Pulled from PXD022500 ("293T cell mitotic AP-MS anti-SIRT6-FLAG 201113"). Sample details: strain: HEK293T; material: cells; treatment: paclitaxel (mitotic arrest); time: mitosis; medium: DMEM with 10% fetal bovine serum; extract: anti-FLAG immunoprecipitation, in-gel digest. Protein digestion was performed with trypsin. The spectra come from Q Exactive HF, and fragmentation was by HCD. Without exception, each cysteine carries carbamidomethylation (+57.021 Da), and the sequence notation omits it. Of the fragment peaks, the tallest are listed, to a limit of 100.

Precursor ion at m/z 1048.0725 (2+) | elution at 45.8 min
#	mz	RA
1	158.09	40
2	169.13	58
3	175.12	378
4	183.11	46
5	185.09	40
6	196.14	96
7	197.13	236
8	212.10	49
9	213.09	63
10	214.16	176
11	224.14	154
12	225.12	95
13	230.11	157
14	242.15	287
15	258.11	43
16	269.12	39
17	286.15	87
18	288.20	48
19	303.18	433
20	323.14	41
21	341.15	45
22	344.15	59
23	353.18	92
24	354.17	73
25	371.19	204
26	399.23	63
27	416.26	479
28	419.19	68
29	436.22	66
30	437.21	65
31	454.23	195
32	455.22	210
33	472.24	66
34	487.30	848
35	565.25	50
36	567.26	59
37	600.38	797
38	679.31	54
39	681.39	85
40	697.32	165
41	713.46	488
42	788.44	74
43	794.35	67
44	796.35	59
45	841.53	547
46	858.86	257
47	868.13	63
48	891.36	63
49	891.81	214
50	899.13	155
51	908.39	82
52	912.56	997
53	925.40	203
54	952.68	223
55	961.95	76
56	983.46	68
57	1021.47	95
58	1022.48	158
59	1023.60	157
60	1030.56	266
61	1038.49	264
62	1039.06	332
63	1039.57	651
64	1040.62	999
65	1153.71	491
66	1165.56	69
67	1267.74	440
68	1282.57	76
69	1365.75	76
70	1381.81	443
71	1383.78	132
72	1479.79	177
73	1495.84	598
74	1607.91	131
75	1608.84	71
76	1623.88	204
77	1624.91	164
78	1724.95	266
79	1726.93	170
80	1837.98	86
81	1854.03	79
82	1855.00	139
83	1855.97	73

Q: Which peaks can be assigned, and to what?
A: y9 at 1040.62, y8 at 912.56, y4 at 487.30, y5 at 600.38, precursor-18^2+ isotope at 1039.57, y13 at 1495.84, y7 at 841.53, y10 at 1153.71, y6 at 713.46, y3 at 416.26, y12 at 1381.81, y11 at 1267.74, y2 at 303.18, y1 at 175.12, precursor-18^2+ at 1039.06, b2 at 242.15, y15 at 1724.95, b9-17 at 1038.49, b4-17 at 455.22, y14 at 1623.88, b3 at 371.19, b8-17 at 925.40, b4-18 at 454.23, a2 at 214.16, b6-17 at 697.32, TQ internal at 230.11, y9-17 at 1023.60, b2-18 at 224.14, b2-17 at 225.12, b3-18 at 353.18, y2-17 at 286.15, b3-17 at 354.17, b14 at 1608.84, b10-18 at 1165.56, b4 at 472.24, y3-17 at 399.23, TQ-18 internal at 212.10, y1-17 at 158.09

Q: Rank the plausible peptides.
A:
* QLETQNNNLQAQILALQR | 0.99

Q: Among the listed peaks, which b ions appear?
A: b2, b3, b4 and b14.

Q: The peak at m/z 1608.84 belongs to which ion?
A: The peak at m/z 1608.84 is b14: the first 14 residues (QLETQNNNLQAQIL), charge 1+.

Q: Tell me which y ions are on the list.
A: y1, y2, y3, y4, y5, y6, y7, y8, y9, y10, y11, y12, y13, y14 and y15.

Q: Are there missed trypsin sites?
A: None present.